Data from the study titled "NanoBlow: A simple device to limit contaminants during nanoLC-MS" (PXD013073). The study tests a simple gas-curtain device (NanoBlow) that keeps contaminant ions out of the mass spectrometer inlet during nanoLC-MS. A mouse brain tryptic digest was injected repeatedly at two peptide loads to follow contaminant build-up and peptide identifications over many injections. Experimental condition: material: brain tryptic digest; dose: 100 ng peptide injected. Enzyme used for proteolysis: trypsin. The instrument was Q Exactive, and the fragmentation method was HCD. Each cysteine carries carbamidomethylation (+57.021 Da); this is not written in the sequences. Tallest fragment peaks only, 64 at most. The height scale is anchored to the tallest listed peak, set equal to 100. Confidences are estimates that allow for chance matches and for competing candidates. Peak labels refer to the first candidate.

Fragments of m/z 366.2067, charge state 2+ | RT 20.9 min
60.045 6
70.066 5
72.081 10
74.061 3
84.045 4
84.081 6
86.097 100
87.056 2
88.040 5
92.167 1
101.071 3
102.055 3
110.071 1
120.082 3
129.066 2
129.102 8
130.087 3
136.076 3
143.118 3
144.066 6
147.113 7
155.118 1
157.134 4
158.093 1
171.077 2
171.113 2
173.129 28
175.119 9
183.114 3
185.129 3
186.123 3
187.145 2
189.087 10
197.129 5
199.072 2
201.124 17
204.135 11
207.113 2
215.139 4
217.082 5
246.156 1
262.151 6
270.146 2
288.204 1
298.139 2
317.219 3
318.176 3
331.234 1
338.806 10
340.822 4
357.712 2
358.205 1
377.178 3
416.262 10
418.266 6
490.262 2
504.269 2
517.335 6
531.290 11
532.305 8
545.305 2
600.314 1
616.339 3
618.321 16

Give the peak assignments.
{"175.119": "y_1", "246.156": "y_2", "531.290": "y_5", "618.321": "y_6", "201.124": "b_2", "158.093": "y_1-17", "600.314": "y_6-18", "183.114": "b_2-18", "173.129": "a_2", "157.134": "LA-28 internal", "185.129": "LA internal", "60.045": "S immonium", "86.097": "L/I immonium", "88.040": "D immonium"}

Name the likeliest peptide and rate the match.
ISGDLAR
P(correct): 85%
Competing matches: nothing close

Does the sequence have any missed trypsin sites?
Count: 0.

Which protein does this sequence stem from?
Annexin A6 (Anxa6, P14824), residues 421 to 427 (shared; other genes: 1).

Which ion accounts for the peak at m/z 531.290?
That peak, m/z 531.290, is y_5: the last 5 residues (GDLAR), charge 1+.